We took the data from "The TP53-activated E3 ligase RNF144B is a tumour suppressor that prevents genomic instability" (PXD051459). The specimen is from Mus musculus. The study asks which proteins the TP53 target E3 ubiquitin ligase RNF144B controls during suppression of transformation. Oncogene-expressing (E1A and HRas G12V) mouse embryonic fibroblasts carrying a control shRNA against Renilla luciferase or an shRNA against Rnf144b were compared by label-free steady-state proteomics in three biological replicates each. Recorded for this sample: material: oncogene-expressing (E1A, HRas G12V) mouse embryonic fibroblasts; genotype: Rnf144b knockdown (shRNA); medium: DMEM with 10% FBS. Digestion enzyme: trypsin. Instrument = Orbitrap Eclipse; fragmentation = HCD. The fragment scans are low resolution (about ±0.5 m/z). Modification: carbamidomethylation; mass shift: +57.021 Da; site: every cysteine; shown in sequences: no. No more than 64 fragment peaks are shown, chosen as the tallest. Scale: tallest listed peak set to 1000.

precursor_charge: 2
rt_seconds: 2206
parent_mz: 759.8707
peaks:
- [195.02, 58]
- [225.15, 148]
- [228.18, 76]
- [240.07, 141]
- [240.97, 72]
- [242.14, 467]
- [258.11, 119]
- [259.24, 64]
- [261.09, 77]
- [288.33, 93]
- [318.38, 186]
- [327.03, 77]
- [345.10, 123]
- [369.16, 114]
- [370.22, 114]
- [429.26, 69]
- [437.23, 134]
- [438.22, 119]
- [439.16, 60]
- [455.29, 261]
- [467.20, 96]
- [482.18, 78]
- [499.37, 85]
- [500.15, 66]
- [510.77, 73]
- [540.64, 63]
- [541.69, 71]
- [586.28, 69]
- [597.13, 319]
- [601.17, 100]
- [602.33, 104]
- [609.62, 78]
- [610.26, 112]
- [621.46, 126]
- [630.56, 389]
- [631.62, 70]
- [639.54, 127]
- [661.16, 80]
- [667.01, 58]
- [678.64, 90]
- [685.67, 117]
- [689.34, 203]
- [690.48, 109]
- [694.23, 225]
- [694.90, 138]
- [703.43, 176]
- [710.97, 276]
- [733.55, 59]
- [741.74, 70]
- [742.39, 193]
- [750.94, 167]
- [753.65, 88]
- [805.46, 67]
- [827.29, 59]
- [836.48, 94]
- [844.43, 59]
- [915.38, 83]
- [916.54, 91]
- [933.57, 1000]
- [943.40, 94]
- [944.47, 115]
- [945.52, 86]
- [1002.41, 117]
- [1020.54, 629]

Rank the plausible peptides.
LQQESPFSFHGNK
Estimated probability: 99%

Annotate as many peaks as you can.
933.57 (y8), 1020.54 (y9), 242.14 (b2), 455.29 (y4), 689.34 (y6), 703.43 (y12 2+), 750.94 (parent-H2O 2+), 225.15 (b2-NH3), 437.23 (y4-H2O), 639.54 (y11 2+), 370.22 (b3), 690.48 (y6 isotope), 602.33 (y5), 467.20 (y8 2+), 836.48 (y7), 499.37 (b4), 482.18 (b4-NH3), 261.09 (y2), 510.77 (y9 2+), 586.28 (b5)

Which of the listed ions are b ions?
b2, b3, b4 and b5.

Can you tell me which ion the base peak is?
The signal at m/z 933.57 is annotated y8: the last 8 residues (PFSFHGNK), charge 1+.